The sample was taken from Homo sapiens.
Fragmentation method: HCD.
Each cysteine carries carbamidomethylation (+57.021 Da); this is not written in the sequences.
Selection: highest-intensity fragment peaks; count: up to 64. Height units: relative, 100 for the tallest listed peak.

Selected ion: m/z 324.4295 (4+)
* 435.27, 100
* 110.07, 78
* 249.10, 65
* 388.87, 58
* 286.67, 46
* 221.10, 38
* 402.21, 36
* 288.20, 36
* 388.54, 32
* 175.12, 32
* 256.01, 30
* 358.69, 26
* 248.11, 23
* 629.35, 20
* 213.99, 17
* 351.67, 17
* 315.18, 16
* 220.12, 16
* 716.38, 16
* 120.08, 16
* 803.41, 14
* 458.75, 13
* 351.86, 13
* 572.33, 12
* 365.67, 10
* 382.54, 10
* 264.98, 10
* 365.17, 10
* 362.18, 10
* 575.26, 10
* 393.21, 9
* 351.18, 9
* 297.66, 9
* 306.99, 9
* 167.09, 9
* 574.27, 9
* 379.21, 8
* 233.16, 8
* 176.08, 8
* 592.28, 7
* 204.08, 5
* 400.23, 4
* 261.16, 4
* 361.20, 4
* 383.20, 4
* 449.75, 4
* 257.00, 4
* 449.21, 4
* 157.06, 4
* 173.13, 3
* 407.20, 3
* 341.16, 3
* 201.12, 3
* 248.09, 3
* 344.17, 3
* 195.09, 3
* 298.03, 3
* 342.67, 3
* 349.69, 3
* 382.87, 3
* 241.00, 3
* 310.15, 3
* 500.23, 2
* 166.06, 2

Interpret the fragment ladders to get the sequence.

Precursor m/z 324.4295 at 4+ works out to 1293.689 Da neutral mass.

y series, read from the C-terminus, beginning at water plus a proton (19.018):
y1 175.12: +156.10 = R
y2 288.20: +113.08 = L/I
y3 435.27: +147.07 = F
y4 572.33: +137.06 = H
y5 629.35: +57.02 = G
y6 716.38: +87.03 = S
y7 803.41: +87.03 = S
What remains between the final y ion and the whole peptide (MH+)? 491.29 = an open gap

So far the sequence reads [gap 491.29]SSGHFLR, with masses in place of the unread parts. I and L are not distinguished.

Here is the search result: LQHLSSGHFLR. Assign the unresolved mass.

491.29 Da is LQHL, whose residues add up to 491.286.
Peptide mass: 1293.694 Da (calculated).

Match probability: 99%
Assigned peaks: 175.12 -> y1, 288.20 -> y2, 435.27 -> y3, 572.33 -> y4, 286.67 -> y4^2, 629.35 -> y5, 315.18 -> y5^2, 716.38 -> y6, 358.69 -> y6^2, 803.41 -> y7, 402.21 -> y7^2, 458.75 -> y8^2, 351.86 -> y9^3, 379.21 -> b3, 349.69 -> y6-H2O^2, 393.21 -> y7-H2O^2, 449.75 -> y8-H2O^2, 361.20 -> b3-H2O, 362.18 -> b3-NH3, 167.09 -> internal GH-CO, 173.13 -> internal LS-CO, 195.09 -> internal GH, 201.12 -> internal LS, 233.16 -> internal FL-CO, 261.16 -> internal FL, 110.07 -> imm(H), 120.08 -> imm(F)